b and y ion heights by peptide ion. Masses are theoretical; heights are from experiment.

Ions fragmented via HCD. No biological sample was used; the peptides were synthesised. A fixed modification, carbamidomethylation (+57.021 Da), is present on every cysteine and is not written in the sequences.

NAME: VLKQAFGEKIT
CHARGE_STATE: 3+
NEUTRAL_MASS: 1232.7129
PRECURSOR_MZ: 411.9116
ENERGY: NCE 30
Peak m/z	height	assignment
120.07	912	y1+
213.16	391	b2+
233.15	290	y2+
270.68	87	b5++
274.16	58	y5++
341.25	58	b3+
347.69	101	y6++
361.24	492	y3+
469.31	275	b4+
490.29	174	y4+
511.29	652	y9++
540.35	637	b5+
547.31	999	y5+
567.83	521	y10++
694.38	362	y6+
765.41	348	y7+
873.48	58	b8+
893.47	304	y8+

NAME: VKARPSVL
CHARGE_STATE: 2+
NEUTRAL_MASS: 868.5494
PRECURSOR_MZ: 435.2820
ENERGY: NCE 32
Peak m/z	height	assignment
132.10	130	y1+
228.17	20	b2+
231.17	20	y2+
320.20	60	b6++
369.73	30	b7++
385.75	190	y7++
415.26	50	y4+
455.31	30	b4+
571.36	40	y5+
639.39	130	b6+
642.39	999	y6+
738.46	90	b7+
770.49	260	y7+

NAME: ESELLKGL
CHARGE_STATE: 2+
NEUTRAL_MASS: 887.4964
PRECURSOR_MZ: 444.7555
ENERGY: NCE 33
Peak m/z	height	assignment
132.10	280	y1+
189.12	110	y2+
217.08	120	b2+
272.20	30	y5++
317.22	999	y3+
346.12	40	b3+
430.30	549	y4+
543.39	250	y5+
672.43	90	y6+
759.46	30	y7+

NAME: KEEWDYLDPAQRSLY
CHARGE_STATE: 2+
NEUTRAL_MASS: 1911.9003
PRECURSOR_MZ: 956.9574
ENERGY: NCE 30
Peak m/z	height	assignment
258.14	50	b2+
387.19	70	b3+
538.30	30	y4+
573.27	50	b4+
666.36	30	y5+
688.29	130	b5+
737.39	10	y6+
766.36	30	b12++
809.88	30	b13++
834.45	999	y7+
851.36	60	b6+
866.42	100	b14++
949.47	150	y8+
964.44	70	b7+
1062.56	90	y9+
1079.47	270	b8+
1225.62	120	y10+
1340.65	70	y11+
1526.73	20	y12+

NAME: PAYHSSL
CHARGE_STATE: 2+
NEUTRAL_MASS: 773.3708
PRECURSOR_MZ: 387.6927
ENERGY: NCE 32
Peak m/z	height	assignment
110.07	999	imm. H
132.10	360	y1+
169.10	350	b2+
219.13	380	y2+
235.11	689	b4++
278.63	410	b5++
306.17	50	y3+
322.15	130	b6++
332.16	190	b3+
443.22	400	y4+
469.22	360	b4+
556.25	80	b5+
606.29	130	y5+
643.28	80	b6+
677.33	240	y6+

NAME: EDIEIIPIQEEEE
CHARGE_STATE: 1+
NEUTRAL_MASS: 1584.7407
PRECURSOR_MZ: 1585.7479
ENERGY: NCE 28
Peak m/z	height	assignment
245.08	20	b2+
358.16	80	b3+
487.20	200	b4+
600.29	310	b5+
663.25	70	y5+
713.37	110	b6+
810.42	30	b7+
873.38	999	y7+
986.47	160	y8+
1099.55	10	y9+